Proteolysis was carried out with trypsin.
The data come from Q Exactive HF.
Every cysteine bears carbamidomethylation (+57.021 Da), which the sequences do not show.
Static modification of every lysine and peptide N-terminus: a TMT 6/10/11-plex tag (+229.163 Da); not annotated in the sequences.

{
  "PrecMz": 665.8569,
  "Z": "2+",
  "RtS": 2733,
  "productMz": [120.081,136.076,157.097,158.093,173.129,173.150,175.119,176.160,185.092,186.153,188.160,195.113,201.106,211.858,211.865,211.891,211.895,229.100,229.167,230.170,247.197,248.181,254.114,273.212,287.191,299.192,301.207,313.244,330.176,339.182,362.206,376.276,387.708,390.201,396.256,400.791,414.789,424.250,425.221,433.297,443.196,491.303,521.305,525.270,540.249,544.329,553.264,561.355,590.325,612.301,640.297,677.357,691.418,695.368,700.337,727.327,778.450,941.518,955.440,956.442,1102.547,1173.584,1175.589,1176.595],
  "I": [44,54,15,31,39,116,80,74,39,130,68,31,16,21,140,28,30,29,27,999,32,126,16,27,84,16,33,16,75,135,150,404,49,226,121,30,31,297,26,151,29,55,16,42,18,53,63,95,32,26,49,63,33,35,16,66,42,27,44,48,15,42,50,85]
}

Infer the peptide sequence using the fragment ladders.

Given a precursor m/z of 665.8569 and a charge of 2+, the neutral mass equals 1329.699 Da.

y series, read from the C-terminus, beginning at water plus a proton (19.018):
y1 376.276: +357.258 = K(+229.16)
y2 491.303: +115.027 = D
y4 691.418: +200.115 = perhaps L/I + S, or T + V (order unknown)
y5 778.450: +87.032 = S
y6 941.518: +163.068 = Y
From the final y ion to the whole peptide (MH+): 389.19 = C(+57.02) with the terminal +229.16

We read the b series from the N-terminus, starting from a proton (1.007):
b1 390.201: +389.194 = C(+57.02) with the terminal +229.16
b2 553.264: +163.063 = Y
b3 640.297: +87.033 = S
b4 727.327: +87.030 = S
b6 955.440: +228.113 = perhaps D + L/I, or E + V, or M + P (order unknown)
MH+ less water exceeds the last b ion by 357.26, corresponding to K(+229.16)

Joining the ladders at b 727.327 and y 491.303: 113.08 = L/I

The peptide CYSSIDK is the match, with a theoretical mass of 1329.700 Da. Telling L from I takes more than these masses.

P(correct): 0.99
Explained peaks: 136.076 immonium Y | 230.170 intact tag | 362.206 a1 | 376.276 y1 | 390.201 b1 | 491.303 y2 | 525.270 a2 | 553.264 b2 | 612.301 a3 | 640.297 b3 | 691.418 y4 | 727.327 b4 | 778.450 y5 | 941.518 y6 | 955.440 b6 | 956.442 b6 iso1